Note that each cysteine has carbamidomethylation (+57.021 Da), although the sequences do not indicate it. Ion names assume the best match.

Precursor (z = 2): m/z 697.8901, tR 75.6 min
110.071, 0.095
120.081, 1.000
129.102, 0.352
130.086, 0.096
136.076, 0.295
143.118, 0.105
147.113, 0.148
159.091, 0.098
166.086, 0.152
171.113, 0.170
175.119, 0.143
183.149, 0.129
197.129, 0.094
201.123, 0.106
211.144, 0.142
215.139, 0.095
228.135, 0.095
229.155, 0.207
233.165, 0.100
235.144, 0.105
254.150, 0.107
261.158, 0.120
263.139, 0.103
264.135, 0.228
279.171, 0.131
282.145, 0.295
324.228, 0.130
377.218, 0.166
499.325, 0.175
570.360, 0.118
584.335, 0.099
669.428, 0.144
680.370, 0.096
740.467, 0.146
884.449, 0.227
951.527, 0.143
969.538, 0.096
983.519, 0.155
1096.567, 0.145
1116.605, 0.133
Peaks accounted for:
- 120.08: imm F
- 166.09: y1
- 261.16: y2-18
- 279.17: y2
- 584.34: b5
- 951.53: b9-18
- 969.54: b9
- 1116.61: b10
Likeliest peptide: KDQLVANLSFLF
Match probability: 75%

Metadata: Cleavage enzyme: trypsin. Instrument and fragmentation method: Orbitrap Exploris 480, HCD.